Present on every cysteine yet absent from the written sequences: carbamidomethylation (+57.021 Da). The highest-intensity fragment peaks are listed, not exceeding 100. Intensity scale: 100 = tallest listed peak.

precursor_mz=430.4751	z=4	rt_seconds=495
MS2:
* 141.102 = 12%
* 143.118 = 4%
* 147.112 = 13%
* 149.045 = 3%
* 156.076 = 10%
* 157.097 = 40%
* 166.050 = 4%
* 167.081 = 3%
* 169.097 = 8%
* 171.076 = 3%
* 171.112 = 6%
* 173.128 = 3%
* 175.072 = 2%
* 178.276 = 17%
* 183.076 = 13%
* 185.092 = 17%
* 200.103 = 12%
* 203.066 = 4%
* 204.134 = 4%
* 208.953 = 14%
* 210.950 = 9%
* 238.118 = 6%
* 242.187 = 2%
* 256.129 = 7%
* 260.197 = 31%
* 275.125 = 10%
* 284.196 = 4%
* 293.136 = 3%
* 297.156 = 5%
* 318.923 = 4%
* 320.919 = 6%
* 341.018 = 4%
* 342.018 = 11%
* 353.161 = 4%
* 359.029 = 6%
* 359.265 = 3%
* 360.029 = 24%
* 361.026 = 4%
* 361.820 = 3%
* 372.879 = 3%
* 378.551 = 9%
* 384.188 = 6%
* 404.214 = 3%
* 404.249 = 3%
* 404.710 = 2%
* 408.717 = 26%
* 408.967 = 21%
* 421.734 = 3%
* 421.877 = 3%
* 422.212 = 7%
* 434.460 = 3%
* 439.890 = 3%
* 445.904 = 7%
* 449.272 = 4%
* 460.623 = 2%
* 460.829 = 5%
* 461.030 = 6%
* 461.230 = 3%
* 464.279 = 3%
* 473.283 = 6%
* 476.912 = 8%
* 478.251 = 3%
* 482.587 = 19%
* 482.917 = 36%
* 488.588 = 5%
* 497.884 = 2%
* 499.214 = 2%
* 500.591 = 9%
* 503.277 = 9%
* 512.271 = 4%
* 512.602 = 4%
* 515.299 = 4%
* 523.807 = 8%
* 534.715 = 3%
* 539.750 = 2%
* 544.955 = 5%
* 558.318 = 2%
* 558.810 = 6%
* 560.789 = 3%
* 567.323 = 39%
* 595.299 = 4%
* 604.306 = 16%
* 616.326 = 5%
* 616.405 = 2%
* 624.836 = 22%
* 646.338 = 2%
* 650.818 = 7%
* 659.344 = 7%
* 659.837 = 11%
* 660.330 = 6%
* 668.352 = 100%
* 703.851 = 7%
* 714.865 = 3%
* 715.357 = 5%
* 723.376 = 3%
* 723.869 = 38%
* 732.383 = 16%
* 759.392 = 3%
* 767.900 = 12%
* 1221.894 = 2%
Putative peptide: SPAQSDSTTQRRTVGK
Probability correct: 99%
PTMs: none | Elemental formula: C68H119N25O27 | Theoretical neutral mass: 1717.8707 Da | Precursor mass error: +0.3 ppm | Intensity explained: 55% | Bond coverage: 11 of 15 | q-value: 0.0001
Annotation: 141.102 -> int(PA-CO), 147.112 -> y1, 157.097 -> a2, 167.081 -> b2-H2O, 169.097 -> int(PA), 175.072 -> int(SD-CO), 185.092 -> b2, 200.103 -> int(AQ), 203.066 -> int(SD), 204.134 -> y2, 238.118 -> b3-H2O, 256.129 -> b3, 297.156 -> int(PAQ), 378.551 -> y10³⁺, 384.188 -> b4, 404.249 -> y4, 408.717 -> y15⁴⁺, 408.967 -> y15⁴⁺ M+1, 445.904 -> y12³⁺, 464.279 -> y8-H2O²⁺, 473.283 -> y8²⁺, 488.588 -> y13³⁺, 499.214 -> int(PAQSD), 512.271 -> y14³⁺, 512.602 -> y14³⁺ M+1, 515.299 -> y9-NH3²⁺, 523.807 -> y9²⁺, 558.318 -> y10-H2O²⁺, 558.810 -> y10-NH3²⁺, 567.323 -> y10²⁺, 616.326 -> y11-NH3²⁺, 624.836 -> y11²⁺, 659.344 -> y12-H2O²⁺, 659.837 -> y12-NH3²⁺, 668.352 -> y12²⁺, 723.376 -> y13-H2O²⁺, 723.869 -> y13-NH3²⁺, 732.383 -> y13²⁺, 759.392 -> y14-NH3²⁺, 767.900 -> y14²⁺

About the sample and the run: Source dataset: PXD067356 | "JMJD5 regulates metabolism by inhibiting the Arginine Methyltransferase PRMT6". The study's record names Homo sapiens and Mus musculus. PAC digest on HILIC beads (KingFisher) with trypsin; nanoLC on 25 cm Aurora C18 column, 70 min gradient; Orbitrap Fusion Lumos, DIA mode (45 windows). Experimental condition: genotype: JMJD5 wild type. Proteins were subjected to digestion with trypsin. Fragment spectra were generated by HCD and measured on Orbitrap Fusion Lumos.